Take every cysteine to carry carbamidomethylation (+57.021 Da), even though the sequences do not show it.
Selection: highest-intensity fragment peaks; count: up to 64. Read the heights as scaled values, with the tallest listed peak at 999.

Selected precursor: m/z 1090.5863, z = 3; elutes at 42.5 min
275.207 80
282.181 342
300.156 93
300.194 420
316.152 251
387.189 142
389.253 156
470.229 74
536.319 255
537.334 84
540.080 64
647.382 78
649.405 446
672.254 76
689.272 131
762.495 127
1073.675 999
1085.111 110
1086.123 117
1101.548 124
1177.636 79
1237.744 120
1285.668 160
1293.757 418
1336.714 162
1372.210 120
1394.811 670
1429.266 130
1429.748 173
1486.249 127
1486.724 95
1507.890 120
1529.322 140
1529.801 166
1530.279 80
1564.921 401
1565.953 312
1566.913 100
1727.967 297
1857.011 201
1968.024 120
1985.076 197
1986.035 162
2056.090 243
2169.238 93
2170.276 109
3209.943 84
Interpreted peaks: 275.21 -> y2 | 282.18 -> b3-H2O | 300.16 -> int(IDA) | 300.19 -> b3 | 316.15 -> int(SID) | 387.19 -> int(SIDA) | 389.25 -> y3 | 536.32 -> y4 | 537.33 -> y9++ | 647.38 -> y11++ | 649.41 -> y5 | 762.50 -> y6 | 1073.68 -> y9 | 1085.11 -> y19++ | 1101.55 -> b11 | 1177.64 -> y21++ | 1285.67 -> b13 | 1293.76 -> y11 | 1394.81 -> y12 | 1507.89 -> y13 | 1529.32 -> y28++ | 1564.92 -> y14 | 1727.97 -> y15 | 1857.01 -> y16 | 1968.02 -> y17-NH3 | 1985.08 -> y17 | 2056.09 -> y18 | 2169.24 -> y19
Suggested sequence: LVSIDATSENALAQEYGITGYPTLILFNKK
Confidence: firm, 99%
Modifications: none
Calculated mass: 3268.7231 Da
Observed mass: 3268.737 Da
Order taken from the database: L1-V2, I4-E9, N10-A11, G20-Y21, P22-L24

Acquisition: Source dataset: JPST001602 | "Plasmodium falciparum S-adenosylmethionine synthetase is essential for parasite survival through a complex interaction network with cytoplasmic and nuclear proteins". Conditions of this sample: organism: Plasmodium falciparum; strain: NF54; extract: streptavidin pull-down of biotinylated proteins; method: nanoLC-MS/MS Orbitrap Exploris 480 DDA positive mode. Enzymatic digestion was performed using trypsin. Fragmentation | HCD.